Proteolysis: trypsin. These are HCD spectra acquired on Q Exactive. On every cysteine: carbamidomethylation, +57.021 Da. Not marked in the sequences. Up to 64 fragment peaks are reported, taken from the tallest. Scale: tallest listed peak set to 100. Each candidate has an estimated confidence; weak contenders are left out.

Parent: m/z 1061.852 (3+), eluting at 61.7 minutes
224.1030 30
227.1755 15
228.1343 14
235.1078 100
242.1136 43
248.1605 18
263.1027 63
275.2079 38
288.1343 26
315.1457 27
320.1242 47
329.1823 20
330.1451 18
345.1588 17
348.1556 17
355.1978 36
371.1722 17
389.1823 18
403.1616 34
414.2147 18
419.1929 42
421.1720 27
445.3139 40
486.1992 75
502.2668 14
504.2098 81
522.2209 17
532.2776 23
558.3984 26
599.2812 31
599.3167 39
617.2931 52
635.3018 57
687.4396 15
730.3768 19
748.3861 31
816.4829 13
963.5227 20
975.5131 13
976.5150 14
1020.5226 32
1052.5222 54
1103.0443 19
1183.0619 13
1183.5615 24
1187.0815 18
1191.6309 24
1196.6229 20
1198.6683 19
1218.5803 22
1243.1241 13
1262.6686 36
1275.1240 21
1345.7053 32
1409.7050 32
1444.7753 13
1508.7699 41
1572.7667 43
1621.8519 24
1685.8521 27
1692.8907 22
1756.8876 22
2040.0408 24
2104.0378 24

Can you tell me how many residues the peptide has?
28 residues in total.

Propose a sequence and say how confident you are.
DFGTTILACTPSYALYM(+15.99)AEVM(+15.99)EELGIKK, probability 99%

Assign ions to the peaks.
275.21 y2, 445.31 y4, 558.40 y5, 687.44 y6, 816.48 y7, 963.52 y8, 1191.63 y10, 1262.67 y11, 1409.71 y12, 1572.77 y13, 1685.85 y14, 1756.89 y15, 2104.04 y18, 1052.52 y18^2+, 1103.04 y19^2+, 1183.06 y20^2+, 1218.58 y21^2+, 1275.12 y22^2+, 263.10 b2, 320.12 b3, 421.17 b4, 522.22 b5, 635.30 b6, 748.39 b7, 1198.67 y11-CH4SO, 1345.71 y12-CH4SO, 1508.77 y13-CH4SO, 1621.85 y14-CH4SO, 1692.89 y15-CH4SO, 2040.04 y18-CH4SO, 1020.52 y18-CH4SO^2+, 1243.12 y22-CH4SO^2+, 403.16 b4-H2O, 504.21 b5-H2O, 617.29 b6-H2O, 730.38 b7-H2O, 235.11 a2, 227.18 internal-IL, 330.15 internal-PSY-H2O, 345.16 internal-LAC, 348.16 internal-PSY, 419.19 internal-PSYA, 532.28 internal-PSYAL, 1183.56 y20^2+ M+1

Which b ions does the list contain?
b2, b3, b4, b5, b6 and b7.

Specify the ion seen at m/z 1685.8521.
The peak at m/z 1685.8521 belongs to y14, i.e. the last 14 residues (LYMAEVMEELGIKK), charge 1+.

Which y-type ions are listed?
y2, y4, y5, y6, y7, y8, y10, y11, y12, y13, y14, y15, y18, y19, y20, y21 and y22.